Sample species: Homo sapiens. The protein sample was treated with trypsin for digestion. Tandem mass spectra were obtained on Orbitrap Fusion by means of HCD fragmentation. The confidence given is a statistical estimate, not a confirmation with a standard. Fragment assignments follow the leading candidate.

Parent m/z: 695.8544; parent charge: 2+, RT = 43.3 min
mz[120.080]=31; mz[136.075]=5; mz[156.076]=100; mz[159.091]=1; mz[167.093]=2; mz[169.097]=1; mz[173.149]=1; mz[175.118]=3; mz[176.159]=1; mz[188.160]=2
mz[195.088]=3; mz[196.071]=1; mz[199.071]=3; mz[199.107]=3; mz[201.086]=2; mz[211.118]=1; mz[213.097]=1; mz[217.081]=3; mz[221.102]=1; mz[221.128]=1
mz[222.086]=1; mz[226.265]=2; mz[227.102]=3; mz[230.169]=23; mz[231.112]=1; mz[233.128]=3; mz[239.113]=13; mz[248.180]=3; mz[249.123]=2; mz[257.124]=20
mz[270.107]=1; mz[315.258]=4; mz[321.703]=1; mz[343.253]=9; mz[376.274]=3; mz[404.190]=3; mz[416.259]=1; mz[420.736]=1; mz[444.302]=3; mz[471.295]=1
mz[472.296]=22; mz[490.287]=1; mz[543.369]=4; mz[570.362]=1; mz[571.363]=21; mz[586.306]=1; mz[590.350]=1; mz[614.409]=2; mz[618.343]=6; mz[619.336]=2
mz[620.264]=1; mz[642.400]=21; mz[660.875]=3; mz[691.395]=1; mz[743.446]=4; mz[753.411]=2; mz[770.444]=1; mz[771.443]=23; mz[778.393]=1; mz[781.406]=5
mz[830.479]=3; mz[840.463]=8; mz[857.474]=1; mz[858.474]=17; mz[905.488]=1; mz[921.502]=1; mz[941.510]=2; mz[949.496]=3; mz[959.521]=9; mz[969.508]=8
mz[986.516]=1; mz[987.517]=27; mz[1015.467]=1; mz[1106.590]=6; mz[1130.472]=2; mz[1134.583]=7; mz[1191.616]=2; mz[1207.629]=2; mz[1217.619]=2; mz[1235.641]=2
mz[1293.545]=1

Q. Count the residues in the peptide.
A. Number of residues: 10.

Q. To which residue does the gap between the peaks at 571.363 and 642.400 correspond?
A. Gap 71.037: alanine (A), residue mass 71.037.

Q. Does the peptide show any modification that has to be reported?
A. Yes. Modification list: a TMT 6/10/11-plex tag on the N-terminus.

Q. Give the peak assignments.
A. y1 = 156.08, y2 = 257.12, y3 = 404.19, y5 = 620.26, b1 = 343.25, b2 = 472.30, b3 = 571.36, b4 = 642.40, b5 = 771.44, b6 = 858.47, b7 = 987.52, b8 = 1134.58, b9 = 1235.64, y2-H2O = 239.11, b6-H2O = 840.46, b7-H2O = 969.51, b9-H2O = 1217.62, a1 = 315.26, a2 = 444.30, a3 = 543.37, a4 = 614.41, a5 = 743.45, a6 = 830.48, a7 = 959.52, a8 = 1106.59, a9 = 1207.63, internal-ES-H2O = 199.07, internal-AE = 201.09, internal-ES = 217.08, internal-FT-CO = 221.13, internal-FT-H2O = 231.11, internal-FT = 249.12, immonium F = 120.08, cleaved tag = 230.17

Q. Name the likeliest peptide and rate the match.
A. [TMT6plex]-LEVAESEFTH
Match confidence: high, 99%